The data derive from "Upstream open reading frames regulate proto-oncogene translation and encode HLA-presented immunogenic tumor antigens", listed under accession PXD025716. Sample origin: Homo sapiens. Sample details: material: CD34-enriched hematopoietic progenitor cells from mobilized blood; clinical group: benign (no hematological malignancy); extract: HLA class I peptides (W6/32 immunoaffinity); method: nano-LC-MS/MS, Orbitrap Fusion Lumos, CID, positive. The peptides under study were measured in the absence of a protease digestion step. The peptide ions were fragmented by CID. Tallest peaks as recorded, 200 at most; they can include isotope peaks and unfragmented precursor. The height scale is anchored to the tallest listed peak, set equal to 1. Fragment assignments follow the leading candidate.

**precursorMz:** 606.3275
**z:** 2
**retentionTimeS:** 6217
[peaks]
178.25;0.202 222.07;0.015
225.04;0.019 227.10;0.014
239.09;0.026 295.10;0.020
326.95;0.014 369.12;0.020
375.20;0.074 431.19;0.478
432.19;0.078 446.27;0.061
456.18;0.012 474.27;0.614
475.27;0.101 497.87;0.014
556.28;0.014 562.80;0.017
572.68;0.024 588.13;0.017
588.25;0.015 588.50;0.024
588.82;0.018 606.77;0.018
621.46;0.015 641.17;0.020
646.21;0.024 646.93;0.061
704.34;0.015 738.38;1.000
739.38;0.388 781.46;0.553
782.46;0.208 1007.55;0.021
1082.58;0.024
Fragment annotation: 431.19 (y3), 738.38 (y6), 375.20 (b3), 474.27 (b4), 781.46 (b7), 1007.55 (b9), 446.27 (a4), 227.10 (PE internal), 432.19 (y3 13C), 475.27 (b4 13C), 739.38 (y6 13C), 782.46 (b7 13C)
Best match: VQFVPPLPEW, 0.90
Modified residues: none; Chemical formula: C61H86N12O14; Calculated monoisotopic mass: 1210.6386 Da; Error: +1.5 ppm; Matched intensity: 85%; Bond coverage: 4 of 9; Taxon: Homo sapiens; Precursor neutral mass: 1210.640 Da; Residues the ladder does not order: V1-F3, P5-L7, P8-E9